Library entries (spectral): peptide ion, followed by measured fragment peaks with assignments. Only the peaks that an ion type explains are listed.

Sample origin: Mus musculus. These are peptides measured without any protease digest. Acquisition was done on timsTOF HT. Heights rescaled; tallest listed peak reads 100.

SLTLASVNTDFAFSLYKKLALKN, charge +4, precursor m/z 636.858
284.1599 17 b3-18
302.1703 9 b3
334.1374 10 DFA internal
397.2459 14 b4-18
486.2906 9 b5
555.3112 25 b6-18
587.0001 12 y15^3+
589.3617 9 y10^2+
654.3837 22 b7-18
662.9062 11 y11^2+
672.3856 10 b7
698.4233 35 y12^2+
698.9262 45 y12^2+ 13C
763.4465 10 y13-17^2+
771.9521 35 y13^2+
820.9536 12 y14-17^2+
829.4738 39 y14^2+
829.9701 54 y14^2+ 13C
870.9826 10 y15-18^2+
879.9953 58 y15^2+
928.0106 14 y16-18^2+
928.5167 22 y16-17^2+
937.0135 100 y16^2+
977.6176 11 y8
986.5509 26 y17^2+
1021.5562 13 y18-17^2+
1030.0557 18 y18^2+
1065.5793 19 y19^2+
Confidence: confident, 99%

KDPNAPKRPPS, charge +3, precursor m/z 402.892
226.1558 10 PK internal
283.1382 12 PNA internal
300.1532 17 y3
327.1317 7 DPN internal
376.7247 13 y7^2+
382.2572 24 PKR internal
397.2153 10 prec-17^3+
398.1669 12 DPNA internal
433.7442 11 y8^2+
438.2014 33 b4-17
455.2263 10 b4
456.2577 11 y4
473.7621 11 y9-17^2+
482.2700 13 y9^2+
526.2659 7 b5
539.7874 17 y10^2+
567.3306 6 y5-17
584.3518 29 y5
664.3838 12 y6-17
681.4062 100 y6
752.4487 23 y7
849.4606 8 y8-17
866.4914 14 y8
Confidence: confident, 99%